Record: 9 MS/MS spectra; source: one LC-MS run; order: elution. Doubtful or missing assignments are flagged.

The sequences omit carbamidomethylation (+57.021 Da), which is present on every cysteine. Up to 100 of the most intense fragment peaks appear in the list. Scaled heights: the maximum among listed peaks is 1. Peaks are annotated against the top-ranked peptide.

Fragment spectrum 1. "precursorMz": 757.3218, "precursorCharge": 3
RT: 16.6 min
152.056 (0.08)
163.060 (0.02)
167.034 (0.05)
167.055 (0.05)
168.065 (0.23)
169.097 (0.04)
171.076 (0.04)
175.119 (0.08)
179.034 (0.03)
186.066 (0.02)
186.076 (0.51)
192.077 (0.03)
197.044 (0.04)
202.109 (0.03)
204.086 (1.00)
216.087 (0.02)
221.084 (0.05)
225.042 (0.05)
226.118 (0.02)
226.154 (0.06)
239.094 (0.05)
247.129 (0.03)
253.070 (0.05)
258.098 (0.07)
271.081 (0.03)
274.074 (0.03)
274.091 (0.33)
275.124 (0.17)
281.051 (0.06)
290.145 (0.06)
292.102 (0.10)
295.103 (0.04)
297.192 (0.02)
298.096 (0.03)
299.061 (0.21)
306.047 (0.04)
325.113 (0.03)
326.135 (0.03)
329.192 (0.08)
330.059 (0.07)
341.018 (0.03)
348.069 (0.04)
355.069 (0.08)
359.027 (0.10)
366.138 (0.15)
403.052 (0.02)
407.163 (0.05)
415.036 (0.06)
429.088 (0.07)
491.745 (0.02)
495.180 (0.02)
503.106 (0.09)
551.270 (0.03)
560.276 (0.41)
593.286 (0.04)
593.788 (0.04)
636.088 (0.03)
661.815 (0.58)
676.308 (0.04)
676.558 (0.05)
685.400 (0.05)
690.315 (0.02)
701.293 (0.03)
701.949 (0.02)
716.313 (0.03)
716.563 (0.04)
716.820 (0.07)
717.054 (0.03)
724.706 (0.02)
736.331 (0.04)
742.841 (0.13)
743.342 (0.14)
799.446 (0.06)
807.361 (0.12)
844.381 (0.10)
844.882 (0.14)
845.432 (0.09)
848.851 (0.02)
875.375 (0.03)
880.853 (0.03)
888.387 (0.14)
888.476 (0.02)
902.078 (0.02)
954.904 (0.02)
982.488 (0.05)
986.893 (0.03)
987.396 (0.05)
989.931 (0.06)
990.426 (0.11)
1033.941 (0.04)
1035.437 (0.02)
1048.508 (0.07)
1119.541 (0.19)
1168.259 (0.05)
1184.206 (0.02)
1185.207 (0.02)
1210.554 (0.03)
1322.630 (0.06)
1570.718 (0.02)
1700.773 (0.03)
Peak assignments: y(1) at 175.119 | y(3) at 329.192 | y(7) at 685.400 | y(8) at 845.432 | y(9) at 982.488 | y(9) 2+ at 491.745 | b(2) at 275.124 | b(6) at 690.315 | a(2) at 247.129 | a(3) at 407.163 | oxonium HexNAc-2H2O at 168.065 | oxonium HexNAc-H2O at 186.076 | oxonium HexNAc at 204.086 | oxonium NeuAc-H2O at 274.091 | oxonium NeuAc at 292.102 | oxonium HexHexNAc at 366.138 | Y0 2+ at 560.276 | Y1 2+ at 661.815 | Y0 at 1119.541 | Y1 at 1322.630 | int. HC at 298.096
Possible identities:
1) HHCAAIT[+1150.4024]PGR [0.90]
Share of listed intensity explained: 52%

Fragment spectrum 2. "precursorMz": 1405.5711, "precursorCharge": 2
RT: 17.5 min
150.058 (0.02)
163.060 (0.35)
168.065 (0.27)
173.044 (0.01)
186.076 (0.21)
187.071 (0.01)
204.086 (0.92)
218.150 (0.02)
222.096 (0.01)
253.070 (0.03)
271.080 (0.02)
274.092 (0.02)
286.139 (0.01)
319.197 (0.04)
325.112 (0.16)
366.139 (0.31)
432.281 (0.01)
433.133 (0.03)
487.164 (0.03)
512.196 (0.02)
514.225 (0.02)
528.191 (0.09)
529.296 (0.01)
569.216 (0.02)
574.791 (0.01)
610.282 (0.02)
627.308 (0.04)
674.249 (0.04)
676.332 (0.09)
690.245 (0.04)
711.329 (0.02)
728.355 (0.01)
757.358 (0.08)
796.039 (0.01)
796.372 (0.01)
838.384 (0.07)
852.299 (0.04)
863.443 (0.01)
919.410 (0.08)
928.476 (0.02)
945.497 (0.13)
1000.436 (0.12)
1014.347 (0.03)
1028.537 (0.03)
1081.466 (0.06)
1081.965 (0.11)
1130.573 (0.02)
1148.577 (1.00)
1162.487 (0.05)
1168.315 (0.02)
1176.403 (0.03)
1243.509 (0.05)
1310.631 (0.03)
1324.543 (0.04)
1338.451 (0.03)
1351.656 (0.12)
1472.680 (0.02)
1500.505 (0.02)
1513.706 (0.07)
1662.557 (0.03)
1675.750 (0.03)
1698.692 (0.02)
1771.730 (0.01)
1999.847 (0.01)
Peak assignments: y(2) at 218.150 | y(3) at 319.197 | y(4) at 432.281 | b(2) at 187.071 | b(3) at 286.139 | b(5) at 514.225 | b(6) at 627.308 | b(7) at 728.355 | y(5)-NH3 at 529.296 | b(6)-NH3 at 610.282 | b(7)-NH3 at 711.329 | oxonium HexNAc-2H2O at 168.065 | oxonium HexNAc-H2O at 186.076 | oxonium HexNAc at 204.086 | oxonium HexHexNAc at 366.139 | oxonium Hex2HexNAc at 528.191 | Y1 2+ at 574.791 | Y2 2+ at 676.332 | Y3 2+ at 757.358 | Y4 2+ at 838.384 | Y5 2+ at 919.410 | Y0 at 945.497 | Y1 at 1148.577 | Y2 at 1351.656 | Y3 at 1513.706 | Y4 at 1675.750
Possible identities:
1) DAVNNITAK with an N-glycan of about 1865 Da, composition not settled [0.90]

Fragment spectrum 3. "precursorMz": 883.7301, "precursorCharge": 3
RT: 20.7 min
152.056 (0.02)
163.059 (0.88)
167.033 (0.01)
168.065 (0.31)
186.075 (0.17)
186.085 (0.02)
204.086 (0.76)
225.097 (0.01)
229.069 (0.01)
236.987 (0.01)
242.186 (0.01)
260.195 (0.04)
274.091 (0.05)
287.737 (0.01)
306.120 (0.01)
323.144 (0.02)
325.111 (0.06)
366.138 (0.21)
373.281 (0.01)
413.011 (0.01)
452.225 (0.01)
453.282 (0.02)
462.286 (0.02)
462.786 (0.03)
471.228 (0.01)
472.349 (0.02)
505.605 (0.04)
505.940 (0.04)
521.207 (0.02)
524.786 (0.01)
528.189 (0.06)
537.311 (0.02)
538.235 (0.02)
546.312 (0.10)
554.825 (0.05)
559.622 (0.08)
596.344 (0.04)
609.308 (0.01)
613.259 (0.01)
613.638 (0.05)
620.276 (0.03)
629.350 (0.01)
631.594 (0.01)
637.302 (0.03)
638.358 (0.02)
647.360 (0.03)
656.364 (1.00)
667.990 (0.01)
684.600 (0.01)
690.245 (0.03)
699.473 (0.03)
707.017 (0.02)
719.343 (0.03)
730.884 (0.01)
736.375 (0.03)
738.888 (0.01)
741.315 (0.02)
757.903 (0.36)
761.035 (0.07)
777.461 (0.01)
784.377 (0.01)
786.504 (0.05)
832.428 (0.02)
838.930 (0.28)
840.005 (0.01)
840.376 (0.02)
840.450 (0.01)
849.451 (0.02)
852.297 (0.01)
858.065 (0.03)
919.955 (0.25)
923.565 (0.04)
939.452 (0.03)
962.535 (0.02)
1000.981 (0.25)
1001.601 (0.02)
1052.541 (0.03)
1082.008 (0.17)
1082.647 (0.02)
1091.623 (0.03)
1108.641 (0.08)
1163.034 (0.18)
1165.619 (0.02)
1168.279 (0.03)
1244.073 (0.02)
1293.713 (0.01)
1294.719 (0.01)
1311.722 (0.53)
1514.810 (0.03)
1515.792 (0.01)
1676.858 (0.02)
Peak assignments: y(2) at 260.195 | y(3) at 373.281 | y(4) at 472.349 | y(7) at 699.473 | y(8) at 786.504 | y(9) at 923.565 | y(9) 2+ at 462.286 | b(2) at 186.085 | b(3) at 323.144 | b(6) at 538.235 | b(7) at 637.302 | b(8) at 736.375 | b(9) at 849.451 | b(10) at 962.535 | y(2)-H2O at 242.186 | y(9)-H2O 2+ at 453.282 | b(3)-NH3 at 306.120 | b(5)-H2O 2+ at 225.097 | b(6)-NH3 at 521.207 | b(7)-NH3 at 620.276 | b(8)-NH3 at 719.343 | b(9)-NH3 at 832.428 | a(7) at 609.308 | oxonium HexNAc-2H2O at 168.065 | oxonium HexNAc-H2O at 186.075 | oxonium HexNAc at 204.086 | oxonium HexHexNAc at 366.138 | Y2 3+ at 505.605 | oxonium Hex2HexNAc at 528.189 | Y0 2+ at 554.825 | Y3 3+ at 559.622 | Y4 3+ at 613.638 | Y1 2+ at 656.364 | Y2 2+ at 757.903 | Y3 2+ at 838.930 | Y4 2+ at 919.955 | Y5 2+ at 1000.981 | Y0 at 1108.641 | Y1 at 1311.722 | Y2 at 1514.810 | Y3 at 1676.858 | y(9) 2+ isotope at 462.786 | Y2 3+ isotope at 505.940
Possible identities:
1) AN[+1540.5285]HSGAVVLLK [0.90]
Share of listed intensity explained: 70%

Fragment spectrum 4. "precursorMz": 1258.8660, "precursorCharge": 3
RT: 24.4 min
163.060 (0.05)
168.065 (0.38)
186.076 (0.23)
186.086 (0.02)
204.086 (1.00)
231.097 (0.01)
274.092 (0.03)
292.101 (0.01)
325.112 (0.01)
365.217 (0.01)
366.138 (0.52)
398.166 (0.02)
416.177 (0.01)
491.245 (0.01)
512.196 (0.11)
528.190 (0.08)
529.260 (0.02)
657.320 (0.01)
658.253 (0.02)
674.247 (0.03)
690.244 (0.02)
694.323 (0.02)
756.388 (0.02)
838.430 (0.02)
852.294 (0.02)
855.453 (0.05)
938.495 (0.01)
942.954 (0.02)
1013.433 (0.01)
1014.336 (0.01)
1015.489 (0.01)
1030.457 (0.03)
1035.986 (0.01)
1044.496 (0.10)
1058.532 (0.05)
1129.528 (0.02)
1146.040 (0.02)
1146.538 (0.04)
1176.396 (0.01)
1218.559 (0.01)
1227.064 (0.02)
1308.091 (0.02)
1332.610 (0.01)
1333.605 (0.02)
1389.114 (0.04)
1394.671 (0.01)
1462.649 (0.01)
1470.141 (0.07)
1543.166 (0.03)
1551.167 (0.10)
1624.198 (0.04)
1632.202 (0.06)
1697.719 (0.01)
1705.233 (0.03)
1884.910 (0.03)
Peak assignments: no ion series assigned
Possible identities: unknown

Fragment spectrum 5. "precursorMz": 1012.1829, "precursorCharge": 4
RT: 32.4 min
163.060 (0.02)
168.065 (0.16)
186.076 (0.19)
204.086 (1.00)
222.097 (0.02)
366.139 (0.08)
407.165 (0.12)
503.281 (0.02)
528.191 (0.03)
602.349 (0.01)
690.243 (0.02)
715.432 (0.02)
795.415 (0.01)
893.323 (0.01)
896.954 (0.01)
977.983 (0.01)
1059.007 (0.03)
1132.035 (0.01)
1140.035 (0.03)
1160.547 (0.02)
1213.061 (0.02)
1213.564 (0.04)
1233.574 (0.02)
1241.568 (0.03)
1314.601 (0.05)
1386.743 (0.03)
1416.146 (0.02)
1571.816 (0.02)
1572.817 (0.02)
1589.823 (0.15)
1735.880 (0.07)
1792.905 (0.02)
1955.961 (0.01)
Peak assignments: y(4) at 503.281 | y(5) at 602.349 | y(6) at 715.432 | oxonium HexNAc-2H2O at 168.065 | oxonium HexNAc-H2O at 186.076 | oxonium HexNAc at 204.086 | oxonium HexHexNAc at 366.139 | oxonium Hex2HexNAc at 528.191 | Y1 2+ at 795.415 | Y2 2+ at 896.954 | Y3 2+ at 977.983 | Y4 2+ at 1059.007 | Y5 2+ at 1140.035 | Y0 at 1386.743 | Y1 at 1589.823 | Y1+Fuc at 1735.880 | Y2 at 1792.905
Possible identities:
1) EVNDTLLVNELK plus an N-glycan near 2659 Da; its composition is open [0.90]

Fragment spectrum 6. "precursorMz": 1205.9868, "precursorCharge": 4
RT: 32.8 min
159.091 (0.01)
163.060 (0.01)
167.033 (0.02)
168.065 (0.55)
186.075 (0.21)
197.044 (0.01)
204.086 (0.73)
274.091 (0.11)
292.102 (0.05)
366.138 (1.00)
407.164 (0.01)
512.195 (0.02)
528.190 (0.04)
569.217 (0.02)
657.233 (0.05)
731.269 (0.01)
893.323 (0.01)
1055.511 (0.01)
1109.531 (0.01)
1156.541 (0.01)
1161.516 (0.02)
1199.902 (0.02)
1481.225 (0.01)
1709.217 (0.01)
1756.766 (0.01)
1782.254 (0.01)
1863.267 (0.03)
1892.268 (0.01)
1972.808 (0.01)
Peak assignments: no ion series assigned
Possible identities: not identified

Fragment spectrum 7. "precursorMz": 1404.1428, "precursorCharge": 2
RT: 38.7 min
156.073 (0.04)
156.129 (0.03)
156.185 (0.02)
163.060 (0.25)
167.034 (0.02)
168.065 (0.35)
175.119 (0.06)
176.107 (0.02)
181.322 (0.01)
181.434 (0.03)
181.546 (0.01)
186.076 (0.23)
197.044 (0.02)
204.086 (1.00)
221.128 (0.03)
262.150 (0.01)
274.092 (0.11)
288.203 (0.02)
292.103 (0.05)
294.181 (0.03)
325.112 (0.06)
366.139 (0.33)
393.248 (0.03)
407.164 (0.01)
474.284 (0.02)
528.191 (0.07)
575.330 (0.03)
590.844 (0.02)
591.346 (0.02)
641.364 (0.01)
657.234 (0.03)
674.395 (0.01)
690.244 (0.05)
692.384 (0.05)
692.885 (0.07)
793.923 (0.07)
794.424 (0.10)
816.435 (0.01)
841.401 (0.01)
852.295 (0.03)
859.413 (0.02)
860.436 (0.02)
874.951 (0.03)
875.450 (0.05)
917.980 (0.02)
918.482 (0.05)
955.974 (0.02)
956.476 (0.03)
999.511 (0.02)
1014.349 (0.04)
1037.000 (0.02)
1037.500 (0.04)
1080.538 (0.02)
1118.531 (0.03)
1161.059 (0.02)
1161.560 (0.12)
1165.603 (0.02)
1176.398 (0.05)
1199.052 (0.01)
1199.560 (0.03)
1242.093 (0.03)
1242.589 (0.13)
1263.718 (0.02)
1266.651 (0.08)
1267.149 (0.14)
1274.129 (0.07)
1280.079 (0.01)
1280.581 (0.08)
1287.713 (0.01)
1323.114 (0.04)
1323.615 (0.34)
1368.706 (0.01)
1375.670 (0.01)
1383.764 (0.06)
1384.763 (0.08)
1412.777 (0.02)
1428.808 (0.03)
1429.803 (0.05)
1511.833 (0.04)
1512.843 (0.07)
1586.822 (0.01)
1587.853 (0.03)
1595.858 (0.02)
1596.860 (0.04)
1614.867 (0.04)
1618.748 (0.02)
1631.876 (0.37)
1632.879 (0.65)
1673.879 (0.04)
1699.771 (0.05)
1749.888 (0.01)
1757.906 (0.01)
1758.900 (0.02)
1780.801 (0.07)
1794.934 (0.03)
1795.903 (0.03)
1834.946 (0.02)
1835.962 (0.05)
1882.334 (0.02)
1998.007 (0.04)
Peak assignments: y(1) at 175.119 | y(2) at 288.203 | y(3) at 474.284 | y(4) at 575.330 | y(5) at 674.395 | y(10) 2+ at 590.844 | b(6) at 641.364 | y(11)-H2O at 1263.718 | a(2) at 221.128 | oxonium HexNAc-2H2O at 168.065 | oxonium HexNAc-H2O at 186.076 | oxonium HexNAc at 204.086 | oxonium HexHexNAc at 366.139 | oxonium Hex2HexNAc at 528.191 | Y1 2+ at 816.435 | Y2 2+ at 917.980 | Y5 2+ at 1161.059 | Y0 at 1428.808 | Y1 at 1631.876 | Y2 at 1834.946 | int. PPV at 294.181 | int. PPVV at 393.248 | Y0 isotope at 1429.803 | Y1 isotope at 1632.879
Possible identities:
1) FTPPVVNVTWLR carrying about 1378 Da of N-glycan of unsettled composition [0.90]

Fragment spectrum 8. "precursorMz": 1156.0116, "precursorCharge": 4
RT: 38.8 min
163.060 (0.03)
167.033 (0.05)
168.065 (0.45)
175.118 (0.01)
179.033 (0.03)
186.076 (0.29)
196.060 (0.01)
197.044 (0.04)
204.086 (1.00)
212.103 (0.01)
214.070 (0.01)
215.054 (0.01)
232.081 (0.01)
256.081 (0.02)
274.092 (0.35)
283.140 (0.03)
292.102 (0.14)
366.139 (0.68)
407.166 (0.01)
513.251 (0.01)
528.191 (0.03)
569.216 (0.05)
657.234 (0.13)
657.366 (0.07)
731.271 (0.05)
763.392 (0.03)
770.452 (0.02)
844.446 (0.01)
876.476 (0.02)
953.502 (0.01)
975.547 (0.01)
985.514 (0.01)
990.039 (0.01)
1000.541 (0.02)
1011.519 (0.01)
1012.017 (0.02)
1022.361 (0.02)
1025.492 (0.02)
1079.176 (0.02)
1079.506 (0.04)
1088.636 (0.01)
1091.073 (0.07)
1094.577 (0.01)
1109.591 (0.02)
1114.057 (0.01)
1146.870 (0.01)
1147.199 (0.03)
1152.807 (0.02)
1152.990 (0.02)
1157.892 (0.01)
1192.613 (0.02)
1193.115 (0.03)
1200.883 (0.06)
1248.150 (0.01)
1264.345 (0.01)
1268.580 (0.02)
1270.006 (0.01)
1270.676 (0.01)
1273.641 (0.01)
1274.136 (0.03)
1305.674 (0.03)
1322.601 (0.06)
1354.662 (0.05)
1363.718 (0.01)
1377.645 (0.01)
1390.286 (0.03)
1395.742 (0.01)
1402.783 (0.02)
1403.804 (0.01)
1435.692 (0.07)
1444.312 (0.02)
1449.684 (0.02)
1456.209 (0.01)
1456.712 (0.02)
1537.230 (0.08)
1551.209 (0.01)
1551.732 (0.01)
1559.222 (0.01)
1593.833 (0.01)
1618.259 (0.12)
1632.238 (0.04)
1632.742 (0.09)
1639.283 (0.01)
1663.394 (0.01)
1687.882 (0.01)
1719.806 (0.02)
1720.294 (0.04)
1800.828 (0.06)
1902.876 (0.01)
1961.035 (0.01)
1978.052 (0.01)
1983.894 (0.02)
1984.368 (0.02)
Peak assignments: y(1) at 175.118 | y(4) at 513.251 | y(6) at 763.392 | y(7) at 876.476 | y(8) at 975.547 | y(9) at 1088.636 | y(12) at 1402.783 | b(9)-H2O at 985.514 | oxonium HexNAc-2H2O at 168.065 | oxonium HexNAc-H2O at 186.076 | oxonium HexNAc at 204.086 | oxonium NeuAc-H2O at 274.092 | oxonium NeuAc at 292.102 | oxonium HexHexNAc at 366.139 | oxonium Hex2HexNAc at 528.191 | oxonium HexHexNAcNeuAc at 657.234 | Y1 2+ at 1091.073 | Y2 2+ at 1192.613 | Y3 2+ at 1273.641 | Y4 2+ at 1354.662 | Y5 2+ at 1435.692 | Y0 at 1978.052 | Y2 2+ isotope at 1193.115 | Y3 2+ isotope at 1274.136
Possible identities:
1) NSFNISNLLVLHLSHNR plus an N-glycan near 2642 Da; its composition is open, taking the precursor as the M+1 isotope peak [0.90]

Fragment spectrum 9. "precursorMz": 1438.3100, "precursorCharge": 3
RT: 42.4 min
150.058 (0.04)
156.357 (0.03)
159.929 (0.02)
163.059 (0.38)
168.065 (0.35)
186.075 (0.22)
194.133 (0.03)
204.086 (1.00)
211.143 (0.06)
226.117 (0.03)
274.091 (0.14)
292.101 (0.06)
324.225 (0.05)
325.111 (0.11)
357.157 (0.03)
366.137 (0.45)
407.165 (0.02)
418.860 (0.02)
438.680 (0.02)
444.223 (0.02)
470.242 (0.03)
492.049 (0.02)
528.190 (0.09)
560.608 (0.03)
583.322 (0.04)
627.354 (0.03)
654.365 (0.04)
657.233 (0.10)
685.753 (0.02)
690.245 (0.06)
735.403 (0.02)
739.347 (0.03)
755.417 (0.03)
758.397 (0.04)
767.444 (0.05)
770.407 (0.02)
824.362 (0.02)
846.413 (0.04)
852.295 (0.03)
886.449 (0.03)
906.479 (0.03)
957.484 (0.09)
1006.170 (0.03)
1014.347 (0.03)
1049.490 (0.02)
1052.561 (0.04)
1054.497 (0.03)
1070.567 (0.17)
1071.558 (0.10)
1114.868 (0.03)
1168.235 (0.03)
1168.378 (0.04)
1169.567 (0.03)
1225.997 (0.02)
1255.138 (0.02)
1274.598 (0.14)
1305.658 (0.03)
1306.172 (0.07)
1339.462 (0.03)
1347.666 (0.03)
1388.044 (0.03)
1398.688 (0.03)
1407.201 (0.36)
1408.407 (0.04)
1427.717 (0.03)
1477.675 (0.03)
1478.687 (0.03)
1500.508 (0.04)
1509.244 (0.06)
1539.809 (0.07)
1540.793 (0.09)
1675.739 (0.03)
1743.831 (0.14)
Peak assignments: y(8) at 846.413 | b(6) at 627.354 | b(7) at 758.397 | b(8) at 886.449 | b(9) at 957.484 | b(10) at 1070.567 | b(15) at 1539.809 | y(10)-NH3 at 1054.497 | b(10)-H2O at 1052.561 | oxonium HexNAc-2H2O at 168.065 | oxonium HexNAc-H2O at 186.075 | oxonium HexNAc at 204.086 | oxonium HexHexNAc at 366.137 | oxonium Hex2HexNAc at 528.190 | Y2 3+ at 1006.170 | Y0 2+ at 1305.658 | Y1 2+ at 1407.201 | int. PL at 211.143 | int. PQ at 226.117 | int. PLL at 324.225 | int. PMQ at 357.157 | int. PMGAL at 470.242 | int. PLLMQ at 583.322 | int. PLLMQA at 654.365
Possible identities:
1) MATPLLMQALPMGALPQGPMQNATK carrying about 1703 Da of N-glycan of unsettled composition [0.90]

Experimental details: Tissue samples come in paired C and N pieces from nine donors (G2–G10), possibly cancer and adjacent normal tissue. Plasma and RB samples were processed in triplicate with additional pretreatment variants (SMSC, RPR). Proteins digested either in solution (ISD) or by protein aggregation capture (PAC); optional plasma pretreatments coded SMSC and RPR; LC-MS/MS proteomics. The digest was prepared with trypsin. Fragmentation method: HCD.